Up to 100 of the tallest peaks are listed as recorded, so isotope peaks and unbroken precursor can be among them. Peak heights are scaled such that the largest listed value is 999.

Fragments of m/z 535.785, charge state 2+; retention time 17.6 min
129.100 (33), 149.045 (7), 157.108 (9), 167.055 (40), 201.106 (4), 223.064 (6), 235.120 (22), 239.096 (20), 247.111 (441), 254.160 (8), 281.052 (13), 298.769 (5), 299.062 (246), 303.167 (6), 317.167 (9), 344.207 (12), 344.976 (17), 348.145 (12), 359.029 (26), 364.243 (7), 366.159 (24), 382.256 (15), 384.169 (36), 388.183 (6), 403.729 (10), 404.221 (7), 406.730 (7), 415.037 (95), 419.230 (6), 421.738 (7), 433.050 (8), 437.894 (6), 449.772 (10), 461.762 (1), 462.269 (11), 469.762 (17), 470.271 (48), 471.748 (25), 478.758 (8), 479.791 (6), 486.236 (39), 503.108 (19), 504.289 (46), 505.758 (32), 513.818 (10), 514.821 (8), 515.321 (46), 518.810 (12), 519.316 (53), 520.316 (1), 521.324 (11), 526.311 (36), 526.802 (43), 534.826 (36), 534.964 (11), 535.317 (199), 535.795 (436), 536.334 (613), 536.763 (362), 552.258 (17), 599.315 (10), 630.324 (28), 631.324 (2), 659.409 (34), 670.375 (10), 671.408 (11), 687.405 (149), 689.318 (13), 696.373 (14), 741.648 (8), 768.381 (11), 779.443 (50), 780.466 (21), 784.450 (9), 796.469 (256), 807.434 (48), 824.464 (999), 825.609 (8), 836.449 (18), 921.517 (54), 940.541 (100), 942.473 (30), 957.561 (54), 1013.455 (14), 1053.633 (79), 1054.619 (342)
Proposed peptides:
* KPRHPAHPM, probability 0.99
Share of listed intensity explained: 40%; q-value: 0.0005; Neutral mass: 1069.555 Da
Peak identities:
b7: 824.464
y2: 247.111
a7: 796.469
b6: 687.405
b8: 921.517
b4: 519.316
b7-NH3: 807.434
y3: 384.169
a6: 659.409
y8: 942.473
y3-H2O: 366.159
int HP: 235.120
y5: 552.258
b3: 382.256
int PRHPAH: 696.373
y6: 689.318
b6^2: 344.207
b6-NH3: 670.375
b7-H2O^2: 403.729
int PR: 254.160
b7-NH3^2: 404.221
b3-H2O: 364.243
b4 isotope: 520.316

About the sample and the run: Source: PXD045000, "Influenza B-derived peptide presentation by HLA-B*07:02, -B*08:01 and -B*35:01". Taxonomy: Homo sapiens. Recorded for this sample: strain: C1R.B*07:02; material: B-lymphoblastoid cells; genotype: transfected with HLA-B*07:02; treatment: uninfected; extract: HLA class I peptides immunopurified with W6/32 antibody; fraction: pool 5. The spectra come from peptides that were not subjected to protease digestion. The peptides were measured on Q Exactive.